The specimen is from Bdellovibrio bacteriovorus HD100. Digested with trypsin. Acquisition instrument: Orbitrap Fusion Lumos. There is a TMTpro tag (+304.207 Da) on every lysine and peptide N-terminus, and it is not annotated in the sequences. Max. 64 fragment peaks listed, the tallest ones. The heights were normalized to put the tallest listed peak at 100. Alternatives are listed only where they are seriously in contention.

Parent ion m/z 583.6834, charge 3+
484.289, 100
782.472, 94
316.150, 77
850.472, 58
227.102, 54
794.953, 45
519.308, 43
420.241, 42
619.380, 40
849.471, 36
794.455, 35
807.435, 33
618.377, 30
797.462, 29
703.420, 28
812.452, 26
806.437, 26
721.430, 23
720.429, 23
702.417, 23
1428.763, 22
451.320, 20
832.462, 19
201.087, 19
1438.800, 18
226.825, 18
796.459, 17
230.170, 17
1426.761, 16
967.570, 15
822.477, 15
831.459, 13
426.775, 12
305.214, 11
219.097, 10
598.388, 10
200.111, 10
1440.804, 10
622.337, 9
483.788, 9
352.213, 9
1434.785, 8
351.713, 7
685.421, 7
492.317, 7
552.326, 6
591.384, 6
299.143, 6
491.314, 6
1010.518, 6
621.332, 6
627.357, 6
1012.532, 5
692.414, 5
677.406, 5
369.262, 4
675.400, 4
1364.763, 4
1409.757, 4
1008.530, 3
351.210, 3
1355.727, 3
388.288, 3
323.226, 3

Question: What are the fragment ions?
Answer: b3++ 484.289, y4 782.472, y1 451.320, b3 967.570, b2++ 426.775, tag ion 305.214, y2 598.388, y3 685.421, y6 1012.532, b1++ 369.262

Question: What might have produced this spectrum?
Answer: KDDPSFK, probability 99%

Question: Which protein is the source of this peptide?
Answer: FHA domain-containing protein (Bd0473, Q6MQJ3), residues 363 to 369.

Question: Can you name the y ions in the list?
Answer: y1, y2, y3, y4 and y6.